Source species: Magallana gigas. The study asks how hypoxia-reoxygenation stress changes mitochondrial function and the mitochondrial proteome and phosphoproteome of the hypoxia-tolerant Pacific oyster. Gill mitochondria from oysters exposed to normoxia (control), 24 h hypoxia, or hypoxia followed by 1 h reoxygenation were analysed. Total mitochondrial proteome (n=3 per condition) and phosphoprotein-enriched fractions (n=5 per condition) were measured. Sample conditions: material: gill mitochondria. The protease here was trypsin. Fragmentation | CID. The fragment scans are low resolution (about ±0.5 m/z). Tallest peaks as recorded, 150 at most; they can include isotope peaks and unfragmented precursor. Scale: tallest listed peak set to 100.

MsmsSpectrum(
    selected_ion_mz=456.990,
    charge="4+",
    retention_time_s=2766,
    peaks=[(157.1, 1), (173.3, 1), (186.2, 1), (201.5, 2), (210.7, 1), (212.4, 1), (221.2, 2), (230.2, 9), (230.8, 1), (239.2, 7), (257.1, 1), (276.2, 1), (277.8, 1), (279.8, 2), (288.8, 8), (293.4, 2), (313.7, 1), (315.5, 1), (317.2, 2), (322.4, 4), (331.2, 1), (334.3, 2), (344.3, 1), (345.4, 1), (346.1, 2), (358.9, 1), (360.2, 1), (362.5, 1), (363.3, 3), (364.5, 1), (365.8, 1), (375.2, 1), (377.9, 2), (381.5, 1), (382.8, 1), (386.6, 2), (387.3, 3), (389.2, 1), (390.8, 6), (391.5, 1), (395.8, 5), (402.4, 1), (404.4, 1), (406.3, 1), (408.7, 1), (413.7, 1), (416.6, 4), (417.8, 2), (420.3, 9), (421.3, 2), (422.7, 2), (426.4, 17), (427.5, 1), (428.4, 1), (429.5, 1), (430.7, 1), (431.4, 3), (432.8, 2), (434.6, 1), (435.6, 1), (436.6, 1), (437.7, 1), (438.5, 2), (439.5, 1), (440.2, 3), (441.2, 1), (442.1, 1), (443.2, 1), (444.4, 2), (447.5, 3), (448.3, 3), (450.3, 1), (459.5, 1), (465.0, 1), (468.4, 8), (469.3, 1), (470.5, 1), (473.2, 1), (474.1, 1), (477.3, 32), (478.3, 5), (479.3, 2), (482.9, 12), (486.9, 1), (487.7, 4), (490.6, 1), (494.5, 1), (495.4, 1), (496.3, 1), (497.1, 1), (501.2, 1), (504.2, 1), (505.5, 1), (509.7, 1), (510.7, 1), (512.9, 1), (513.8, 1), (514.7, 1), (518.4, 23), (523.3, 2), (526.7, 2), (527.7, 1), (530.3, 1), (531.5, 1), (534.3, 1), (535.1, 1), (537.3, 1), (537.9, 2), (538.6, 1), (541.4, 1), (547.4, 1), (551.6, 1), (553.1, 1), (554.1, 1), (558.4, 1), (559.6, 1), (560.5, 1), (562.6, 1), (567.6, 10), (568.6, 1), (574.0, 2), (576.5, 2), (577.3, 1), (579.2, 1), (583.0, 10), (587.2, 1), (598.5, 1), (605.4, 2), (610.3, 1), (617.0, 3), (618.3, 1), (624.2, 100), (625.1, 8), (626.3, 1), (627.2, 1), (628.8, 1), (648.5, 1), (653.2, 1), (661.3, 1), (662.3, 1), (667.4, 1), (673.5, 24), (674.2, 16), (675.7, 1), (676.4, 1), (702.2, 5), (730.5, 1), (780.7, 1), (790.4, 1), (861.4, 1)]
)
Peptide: GKTENMEALAILNQHR - very strong
Chemical formula: C76H129N25O25S
Theoretical neutral mass: 1823.9312 Da
Matched intensity: 18%
Order not fixed by the main ion series: G1-M6, L12-N13, Q14-R16
Peaks accounted for: 518.4 -> y9++ | 426.4 -> y7++ | 482.9 -> y8++ | 583.0 -> y10++ | 390.8 -> y6++ | 395.8 -> b7++ | 487.7 -> b9++ | 440.2 -> y3 | 431.4 -> b8++ | 334.3 -> y5++ | 441.2 -> y3 M+1